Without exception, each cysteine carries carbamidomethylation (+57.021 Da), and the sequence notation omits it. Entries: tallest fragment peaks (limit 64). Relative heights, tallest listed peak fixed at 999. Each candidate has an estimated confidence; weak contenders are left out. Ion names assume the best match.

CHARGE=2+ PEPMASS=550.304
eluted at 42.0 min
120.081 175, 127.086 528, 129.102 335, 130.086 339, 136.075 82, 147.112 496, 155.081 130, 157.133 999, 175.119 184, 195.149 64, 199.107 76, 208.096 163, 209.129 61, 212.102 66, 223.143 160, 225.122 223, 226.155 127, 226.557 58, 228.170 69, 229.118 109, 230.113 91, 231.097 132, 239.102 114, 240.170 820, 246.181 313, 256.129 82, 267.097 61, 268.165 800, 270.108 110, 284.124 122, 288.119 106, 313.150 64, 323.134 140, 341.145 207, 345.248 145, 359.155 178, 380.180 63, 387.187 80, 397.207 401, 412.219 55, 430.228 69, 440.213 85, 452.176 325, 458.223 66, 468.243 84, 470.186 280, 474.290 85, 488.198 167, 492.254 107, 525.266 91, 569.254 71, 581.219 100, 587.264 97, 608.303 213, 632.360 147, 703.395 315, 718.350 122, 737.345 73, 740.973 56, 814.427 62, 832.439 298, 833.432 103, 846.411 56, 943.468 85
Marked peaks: y1 at 147.112, y2 at 246.181, y3 at 345.248, y4 at 474.290, y6 at 632.360, y7 at 703.395, y8 at 832.439, b2 at 268.165, b3 at 397.207, b4 at 468.243, b5 at 525.266, y1-H2O at 129.102, y1-NH3 at 130.086, y2-H2O at 228.170, y8-H2O at 814.427, y9-NH3 at 943.468, b3-NH3 at 380.180, b6-H2O at 608.303, b7-H2O at 737.345, a2 at 240.170, internal AGT-H2O at 212.102, internal EV at 229.118, internal AGT at 230.113, internal TE at 231.097, internal GTE-H2O at 270.108, internal GTE at 288.119, internal EAGT at 359.155, internal GTEV at 387.187
Matches:
- [+26.0157]-IQEAGTEVVK (prob. 0.90)
Modifications: an acetaldehyde adduct on the N-terminus
Intensity explained: 52%
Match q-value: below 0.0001
Protein's organism: Homo sapiens
Precursor neutral mass: 1098.593 Da

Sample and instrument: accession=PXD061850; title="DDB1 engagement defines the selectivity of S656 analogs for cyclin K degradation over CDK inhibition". The analysed material came from Homo sapiens. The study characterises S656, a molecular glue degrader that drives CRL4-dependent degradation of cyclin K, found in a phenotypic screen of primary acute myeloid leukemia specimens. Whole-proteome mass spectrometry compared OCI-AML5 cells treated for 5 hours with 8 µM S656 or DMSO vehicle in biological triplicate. Sample conditions: strain: OCI-AML5; material: cells. The sample was digested using trypsin. Spectra were acquired by HCD fragmentation; the instrument was Q Exactive HF.